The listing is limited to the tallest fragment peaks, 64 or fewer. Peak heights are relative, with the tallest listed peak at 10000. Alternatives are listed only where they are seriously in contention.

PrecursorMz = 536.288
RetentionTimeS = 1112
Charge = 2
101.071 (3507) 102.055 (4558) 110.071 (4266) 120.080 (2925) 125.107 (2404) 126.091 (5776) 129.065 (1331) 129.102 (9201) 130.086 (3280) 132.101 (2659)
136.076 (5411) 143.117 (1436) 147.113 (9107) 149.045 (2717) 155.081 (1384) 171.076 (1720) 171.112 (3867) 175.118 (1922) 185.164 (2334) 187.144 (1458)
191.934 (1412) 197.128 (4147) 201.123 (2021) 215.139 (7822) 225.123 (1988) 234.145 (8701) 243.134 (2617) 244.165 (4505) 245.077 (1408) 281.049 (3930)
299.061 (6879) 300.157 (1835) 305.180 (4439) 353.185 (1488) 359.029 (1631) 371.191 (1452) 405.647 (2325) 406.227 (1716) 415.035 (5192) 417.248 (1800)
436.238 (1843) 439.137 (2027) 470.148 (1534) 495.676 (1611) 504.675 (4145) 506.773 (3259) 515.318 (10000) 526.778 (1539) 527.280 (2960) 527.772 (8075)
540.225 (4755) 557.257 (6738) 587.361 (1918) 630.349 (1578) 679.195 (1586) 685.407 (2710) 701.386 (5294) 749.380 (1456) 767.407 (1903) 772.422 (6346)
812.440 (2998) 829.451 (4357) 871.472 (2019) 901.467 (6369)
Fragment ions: 102.055: imm(E), 129.102: y1-18, 130.086: y1-17, 143.117: a1, 147.113: y1, 171.112: b1, 234.145: y2, 300.157: b2, 305.180: y3, 353.185: b3-18, 371.191: b3, 515.318: y5, 527.280: precursor-18^2+, 527.772: precursor-17^2+, 540.225: b5-17, 557.257: b5, 630.349: y6, 701.386: y7, 749.380: b7-18, 767.407: b7, 772.422: y8, 901.467: y9
First choice: (ac)-KEAADPLASK
Probability correct: 99%
Chemical formula: C46H78N12O17; Share of listed intensity explained: 46%; Bonds covered: 8 of 9; Source protein: Coatomer subunit beta (COPB1, P53618); Precursor neutral mass: 1070.561 Da

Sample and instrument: Sample organism: Homo sapiens. The protease here was trypsin. Fragmentation method: HCD.